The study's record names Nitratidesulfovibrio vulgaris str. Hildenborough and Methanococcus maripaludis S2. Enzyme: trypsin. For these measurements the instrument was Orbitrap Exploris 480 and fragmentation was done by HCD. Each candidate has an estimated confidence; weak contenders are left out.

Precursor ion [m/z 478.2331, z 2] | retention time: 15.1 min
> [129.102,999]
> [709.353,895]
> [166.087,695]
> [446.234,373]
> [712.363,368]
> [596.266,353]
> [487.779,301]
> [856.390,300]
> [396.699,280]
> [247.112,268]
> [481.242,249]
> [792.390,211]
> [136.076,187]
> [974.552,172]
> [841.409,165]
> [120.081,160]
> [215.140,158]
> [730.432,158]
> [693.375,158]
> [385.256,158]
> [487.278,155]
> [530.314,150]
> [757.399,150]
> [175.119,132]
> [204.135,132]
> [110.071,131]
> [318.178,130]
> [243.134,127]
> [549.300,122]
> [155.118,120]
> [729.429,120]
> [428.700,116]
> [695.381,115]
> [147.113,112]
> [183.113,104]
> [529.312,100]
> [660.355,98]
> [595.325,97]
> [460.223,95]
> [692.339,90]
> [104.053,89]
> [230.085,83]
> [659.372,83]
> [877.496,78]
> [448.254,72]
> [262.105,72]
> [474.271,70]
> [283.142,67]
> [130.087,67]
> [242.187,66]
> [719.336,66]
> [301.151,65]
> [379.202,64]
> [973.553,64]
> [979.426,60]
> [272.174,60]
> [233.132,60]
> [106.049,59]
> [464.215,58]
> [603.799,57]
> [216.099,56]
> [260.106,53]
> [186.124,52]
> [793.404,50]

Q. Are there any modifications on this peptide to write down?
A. Yes. Modification entry: oxidation on M2.

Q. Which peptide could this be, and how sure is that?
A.
- VM[Oxidation]LDYNGK	0.99

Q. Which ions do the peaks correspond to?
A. 147.11 is y1 +K; 204.14 is y2 +G; 318.18 is y3 +N; 481.24 is y4 +Y; 596.27 is y5 +D; 709.35 is y6 +L; 856.39 is y7 +M[Oxidation]; 428.70 is y7^2; 247.11 is b2 +VM[Oxidation]; 129.10 is y1-H2O; 130.09 is y1-NH3; 186.12 is y2-H2O; 301.15 is y3-NH3; 464.22 is y4-NH3; 792.39 is y7-CH4SO; 396.70 is y7-CH4SO^2; 183.11 is b2-CH4SO; 446.23 is precursor-CH4SO^2; 104.05 is imm M; 136.08 is imm Y